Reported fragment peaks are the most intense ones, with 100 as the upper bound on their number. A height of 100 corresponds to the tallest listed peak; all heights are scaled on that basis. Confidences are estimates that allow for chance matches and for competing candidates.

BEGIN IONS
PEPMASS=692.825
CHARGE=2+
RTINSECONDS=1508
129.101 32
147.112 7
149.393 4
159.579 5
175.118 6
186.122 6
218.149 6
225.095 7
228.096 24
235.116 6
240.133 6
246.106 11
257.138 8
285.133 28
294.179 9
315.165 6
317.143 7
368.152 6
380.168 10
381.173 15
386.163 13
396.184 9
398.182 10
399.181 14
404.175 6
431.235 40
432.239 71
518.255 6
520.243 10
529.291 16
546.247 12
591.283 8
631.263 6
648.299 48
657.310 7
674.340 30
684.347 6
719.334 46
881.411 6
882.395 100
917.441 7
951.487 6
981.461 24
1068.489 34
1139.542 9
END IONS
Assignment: SSAASVYAGAGGSGSR (99%)
Formula: C55H89N19O23 | Monoisotopic mass: 1383.6379 Da | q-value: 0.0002 | From protein: Keratin, type I cytoskeletal 18 (KRT18, P05783) | Species: Homo sapiens | Measured neutral mass: 1383.635 Da | Peptide ends: one end was not made by the enzyme
Marked peaks: y1 at 175.118, y6 at 520.243, y7 at 591.283, y8 at 648.299, y9 at 719.334, y10 at 882.395, y11 at 981.461, y12 at 1068.489, y13 at 1139.542, b3 at 246.106, b4 at 317.143, b5 at 404.175, y8-NH3 at 631.263, b3-H2O at 228.096, b5-H2O at 386.163

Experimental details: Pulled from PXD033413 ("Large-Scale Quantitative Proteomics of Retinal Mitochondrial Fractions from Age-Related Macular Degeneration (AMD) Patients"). The sample under study is from Homo sapiens. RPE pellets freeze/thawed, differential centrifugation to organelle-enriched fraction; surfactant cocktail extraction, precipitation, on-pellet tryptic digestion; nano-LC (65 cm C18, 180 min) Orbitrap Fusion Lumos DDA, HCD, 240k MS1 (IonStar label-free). Recorded for this sample: material: retinal pigment epithelium, organelle-enriched fraction; clinical group: early AMD (Minnesota Grading System stage 2). The peptides result from digestion with trypsin. Spectra from Orbitrap Fusion Lumos.